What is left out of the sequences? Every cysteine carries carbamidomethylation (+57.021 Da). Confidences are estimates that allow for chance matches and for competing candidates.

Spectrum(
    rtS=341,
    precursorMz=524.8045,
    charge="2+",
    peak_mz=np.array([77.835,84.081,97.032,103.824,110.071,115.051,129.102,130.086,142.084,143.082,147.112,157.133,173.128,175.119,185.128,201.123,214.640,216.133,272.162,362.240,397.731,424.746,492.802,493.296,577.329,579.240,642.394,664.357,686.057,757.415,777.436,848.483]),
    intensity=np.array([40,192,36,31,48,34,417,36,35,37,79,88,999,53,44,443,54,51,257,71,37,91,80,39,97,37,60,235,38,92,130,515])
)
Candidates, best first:
1. TVALSSGASKK 0.99
Formula: C44H81N13O16 | Intensity explained: 83% | Bonds covered: 6 of 10 | Precursor neutral mass: 1047.594 Da
Peak annotations: 84.081 = imm. K-NH3; 129.102 = y1-H2O; 130.086 = y1-NH3; 147.112 = y1; 157.133 = internal AL-CO; 173.128 = a2; 185.128 = internal AL; 201.123 = b2; 216.133 = internal SK; 272.162 = b3; 362.240 = y3; 424.746 = y9++; 577.329 = y6; 664.357 = y7; 777.436 = y8; 848.483 = y9

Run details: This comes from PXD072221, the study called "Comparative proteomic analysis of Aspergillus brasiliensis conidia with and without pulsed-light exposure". organism=Aspergillus brasiliensis CBS 101740. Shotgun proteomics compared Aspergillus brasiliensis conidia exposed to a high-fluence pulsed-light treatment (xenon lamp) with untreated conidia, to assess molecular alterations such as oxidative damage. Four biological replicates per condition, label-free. Experimental condition: strain: CBS 101740; material: conidia; treatment: pulsed light; dose: 1.24 J/cm2. Protease for the digest: trypsin. Recorded on Q Exactive HF.